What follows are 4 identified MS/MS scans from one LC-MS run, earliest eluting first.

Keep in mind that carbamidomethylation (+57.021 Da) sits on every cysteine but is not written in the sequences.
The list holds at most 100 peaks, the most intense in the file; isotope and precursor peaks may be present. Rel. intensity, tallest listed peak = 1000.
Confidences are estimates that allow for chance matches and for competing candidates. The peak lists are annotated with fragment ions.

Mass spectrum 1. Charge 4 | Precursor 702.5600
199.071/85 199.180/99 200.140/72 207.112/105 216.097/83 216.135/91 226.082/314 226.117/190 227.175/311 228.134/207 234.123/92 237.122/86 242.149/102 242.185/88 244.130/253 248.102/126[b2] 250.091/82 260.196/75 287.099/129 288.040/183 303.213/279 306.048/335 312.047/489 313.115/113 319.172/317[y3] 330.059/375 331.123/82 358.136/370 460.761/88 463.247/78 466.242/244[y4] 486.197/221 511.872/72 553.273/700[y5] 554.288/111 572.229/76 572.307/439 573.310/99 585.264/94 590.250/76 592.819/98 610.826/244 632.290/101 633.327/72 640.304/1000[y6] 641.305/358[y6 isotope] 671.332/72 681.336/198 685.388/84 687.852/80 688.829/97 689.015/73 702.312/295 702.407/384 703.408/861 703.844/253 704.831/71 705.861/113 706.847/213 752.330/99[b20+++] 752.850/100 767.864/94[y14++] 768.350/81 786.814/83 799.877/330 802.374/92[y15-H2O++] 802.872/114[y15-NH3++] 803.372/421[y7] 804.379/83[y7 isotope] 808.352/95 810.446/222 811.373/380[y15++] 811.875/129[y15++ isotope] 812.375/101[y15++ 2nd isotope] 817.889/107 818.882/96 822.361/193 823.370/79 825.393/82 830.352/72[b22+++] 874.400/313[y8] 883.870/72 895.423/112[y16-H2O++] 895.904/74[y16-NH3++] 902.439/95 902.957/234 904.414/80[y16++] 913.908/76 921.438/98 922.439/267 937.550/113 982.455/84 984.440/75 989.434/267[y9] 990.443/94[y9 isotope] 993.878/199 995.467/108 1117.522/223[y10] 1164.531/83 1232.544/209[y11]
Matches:
- [+43.0058]-GFYDKDSSGWSSSKDKDAYSSFGSR 99%
Intensity explained: 32%

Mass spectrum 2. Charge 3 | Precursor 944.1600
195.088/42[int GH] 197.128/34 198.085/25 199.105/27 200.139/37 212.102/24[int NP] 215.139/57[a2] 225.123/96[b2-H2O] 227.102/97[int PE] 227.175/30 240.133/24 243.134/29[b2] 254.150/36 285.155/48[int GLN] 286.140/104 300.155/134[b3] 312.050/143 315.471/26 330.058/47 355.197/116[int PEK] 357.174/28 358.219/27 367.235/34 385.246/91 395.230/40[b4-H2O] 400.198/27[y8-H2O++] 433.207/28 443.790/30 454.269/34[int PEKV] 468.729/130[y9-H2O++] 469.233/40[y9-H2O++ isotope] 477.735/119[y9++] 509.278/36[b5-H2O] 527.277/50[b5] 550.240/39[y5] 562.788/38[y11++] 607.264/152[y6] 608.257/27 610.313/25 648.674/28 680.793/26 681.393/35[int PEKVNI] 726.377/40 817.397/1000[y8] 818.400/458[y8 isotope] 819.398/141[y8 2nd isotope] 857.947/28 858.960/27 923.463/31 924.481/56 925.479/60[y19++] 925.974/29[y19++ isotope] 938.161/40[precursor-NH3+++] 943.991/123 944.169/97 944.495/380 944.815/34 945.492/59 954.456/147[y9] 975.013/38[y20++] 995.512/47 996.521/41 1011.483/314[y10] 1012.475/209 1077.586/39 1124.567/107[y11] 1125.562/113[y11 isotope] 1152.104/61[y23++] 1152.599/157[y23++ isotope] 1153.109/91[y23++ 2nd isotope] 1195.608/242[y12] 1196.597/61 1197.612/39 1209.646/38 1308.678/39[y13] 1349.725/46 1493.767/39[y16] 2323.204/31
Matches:
- ELGLNPEKVNIEGGAIALGHPLGASGCR as its M+1 isotope 90%
Intensity explained: 66%

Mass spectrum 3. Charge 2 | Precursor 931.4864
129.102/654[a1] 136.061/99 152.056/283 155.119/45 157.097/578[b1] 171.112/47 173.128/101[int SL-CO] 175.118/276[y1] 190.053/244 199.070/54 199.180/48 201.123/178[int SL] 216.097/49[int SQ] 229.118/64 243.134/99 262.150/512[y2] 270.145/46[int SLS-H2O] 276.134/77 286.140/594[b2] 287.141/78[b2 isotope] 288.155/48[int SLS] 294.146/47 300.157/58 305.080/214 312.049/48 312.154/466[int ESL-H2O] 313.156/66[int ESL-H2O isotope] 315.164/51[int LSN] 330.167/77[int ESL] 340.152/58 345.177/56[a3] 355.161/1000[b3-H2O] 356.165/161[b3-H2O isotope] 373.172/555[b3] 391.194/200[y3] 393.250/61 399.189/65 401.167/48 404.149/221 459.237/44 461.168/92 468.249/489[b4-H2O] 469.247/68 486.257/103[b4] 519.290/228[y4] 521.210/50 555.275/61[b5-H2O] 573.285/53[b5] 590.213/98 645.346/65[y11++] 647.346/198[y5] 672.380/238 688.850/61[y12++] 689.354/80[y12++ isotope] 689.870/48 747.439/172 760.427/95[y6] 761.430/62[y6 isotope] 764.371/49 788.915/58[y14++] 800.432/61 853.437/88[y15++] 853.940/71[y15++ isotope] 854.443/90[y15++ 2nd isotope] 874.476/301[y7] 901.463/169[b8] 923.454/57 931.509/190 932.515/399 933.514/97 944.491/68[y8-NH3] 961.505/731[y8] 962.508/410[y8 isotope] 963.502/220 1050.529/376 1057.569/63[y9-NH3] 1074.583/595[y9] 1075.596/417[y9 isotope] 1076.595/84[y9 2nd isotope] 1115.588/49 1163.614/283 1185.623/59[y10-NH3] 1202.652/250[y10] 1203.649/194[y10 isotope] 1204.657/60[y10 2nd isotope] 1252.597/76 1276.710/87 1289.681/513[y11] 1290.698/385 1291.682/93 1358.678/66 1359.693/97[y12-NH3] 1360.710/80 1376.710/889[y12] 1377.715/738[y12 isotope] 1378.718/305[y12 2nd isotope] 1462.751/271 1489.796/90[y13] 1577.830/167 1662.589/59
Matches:
- [+43.0058]-IESLSSQLSNLQKESR 99%
Intensity explained: 70%

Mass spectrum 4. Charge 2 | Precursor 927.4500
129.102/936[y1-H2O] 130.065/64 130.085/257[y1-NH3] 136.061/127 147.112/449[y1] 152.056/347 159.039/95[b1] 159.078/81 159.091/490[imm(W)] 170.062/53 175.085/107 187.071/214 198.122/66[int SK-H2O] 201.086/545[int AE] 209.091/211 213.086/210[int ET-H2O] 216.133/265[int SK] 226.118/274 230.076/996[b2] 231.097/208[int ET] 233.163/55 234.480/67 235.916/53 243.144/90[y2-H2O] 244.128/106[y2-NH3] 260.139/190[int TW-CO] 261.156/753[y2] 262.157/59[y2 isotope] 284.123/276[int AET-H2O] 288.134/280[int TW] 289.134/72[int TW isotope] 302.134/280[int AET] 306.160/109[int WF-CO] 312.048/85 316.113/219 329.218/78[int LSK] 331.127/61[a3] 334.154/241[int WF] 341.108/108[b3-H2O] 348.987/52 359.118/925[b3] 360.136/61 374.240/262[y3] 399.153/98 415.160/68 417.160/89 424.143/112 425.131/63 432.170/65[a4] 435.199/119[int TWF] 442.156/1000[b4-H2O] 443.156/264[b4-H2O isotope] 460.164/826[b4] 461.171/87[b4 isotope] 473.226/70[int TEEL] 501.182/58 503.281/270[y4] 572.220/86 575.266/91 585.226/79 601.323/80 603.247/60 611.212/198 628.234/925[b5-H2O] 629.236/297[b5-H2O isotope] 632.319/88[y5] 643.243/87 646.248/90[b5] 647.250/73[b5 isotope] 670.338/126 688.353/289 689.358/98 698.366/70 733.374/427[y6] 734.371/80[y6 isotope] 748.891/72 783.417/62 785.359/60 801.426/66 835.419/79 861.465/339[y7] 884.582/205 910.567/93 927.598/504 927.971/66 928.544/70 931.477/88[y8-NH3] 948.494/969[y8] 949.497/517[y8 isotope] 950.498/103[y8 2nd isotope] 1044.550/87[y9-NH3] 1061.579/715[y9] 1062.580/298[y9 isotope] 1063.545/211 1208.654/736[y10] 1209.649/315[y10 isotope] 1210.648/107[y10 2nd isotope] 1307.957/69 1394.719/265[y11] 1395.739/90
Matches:
- [+43.0058]-DAETWFLSKTEELNK 99%
Intensity explained: 76%

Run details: Origin (species): Homo sapiens. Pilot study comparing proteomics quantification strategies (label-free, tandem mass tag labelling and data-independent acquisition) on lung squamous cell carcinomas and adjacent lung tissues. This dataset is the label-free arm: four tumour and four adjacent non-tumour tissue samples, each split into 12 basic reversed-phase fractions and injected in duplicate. Experimental condition: material: lung tissue; clinical group: lung squamous cell carcinoma tumor; method: label-free LC-MS/MS, Q Exactive, basic reversed-phase fractionation; fraction: bRPLC fraction 05. Proteins were cut into peptides with trypsin. Fragmentation used: HCD.